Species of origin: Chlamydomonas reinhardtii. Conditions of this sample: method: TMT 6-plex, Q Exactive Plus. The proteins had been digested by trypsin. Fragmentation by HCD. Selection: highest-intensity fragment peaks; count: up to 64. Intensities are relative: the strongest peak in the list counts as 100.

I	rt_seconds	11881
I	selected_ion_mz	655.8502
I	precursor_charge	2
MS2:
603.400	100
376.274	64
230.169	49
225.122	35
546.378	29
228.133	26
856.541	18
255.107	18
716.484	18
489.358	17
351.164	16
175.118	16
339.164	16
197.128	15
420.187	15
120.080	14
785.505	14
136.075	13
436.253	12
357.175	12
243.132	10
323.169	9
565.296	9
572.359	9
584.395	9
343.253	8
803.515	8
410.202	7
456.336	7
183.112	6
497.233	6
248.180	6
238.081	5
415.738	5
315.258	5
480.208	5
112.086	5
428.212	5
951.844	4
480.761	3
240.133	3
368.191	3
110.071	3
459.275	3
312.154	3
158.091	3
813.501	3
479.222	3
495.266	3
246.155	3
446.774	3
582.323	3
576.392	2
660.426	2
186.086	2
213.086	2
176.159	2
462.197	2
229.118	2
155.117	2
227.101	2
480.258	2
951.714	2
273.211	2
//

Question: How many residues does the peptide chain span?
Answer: Residue count: 10.

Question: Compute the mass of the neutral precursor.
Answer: (m/z − 1.00728) × 2 = 1309.686 Da.

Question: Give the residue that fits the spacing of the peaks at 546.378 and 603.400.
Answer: Gap of 57.022 observed, consistent with residue mass 57.021 for glycine (G).

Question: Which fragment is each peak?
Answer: y1 = 376.274; y2 = 489.358; y3 = 546.378; y4 = 603.400; y5 = 716.484; b2 = 243.132; b3 = 357.175; b4 = 428.212; y6-H3PO4 = 785.505; y7-H3PO4 = 856.541; y9-H2O^2 = 582.323; b2-H2O = 225.122; b3-H2O = 339.164; b4-H2O = 410.202; b5-H3PO4 = 497.233; internal NA-CO = 158.091; internal NA = 186.086; internal LN = 228.133; tag ion = 230.169

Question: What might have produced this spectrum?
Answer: [+42.0106]-SLNAS[+79.9663]LGGLK[+229.1629]
ID confidence: 0.99

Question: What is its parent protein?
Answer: Protein kinase domain-containing protein (CHLRE_08g384900v5, A0A2K3DIA9), residues 2 to 11.

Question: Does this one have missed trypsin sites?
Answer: It has none.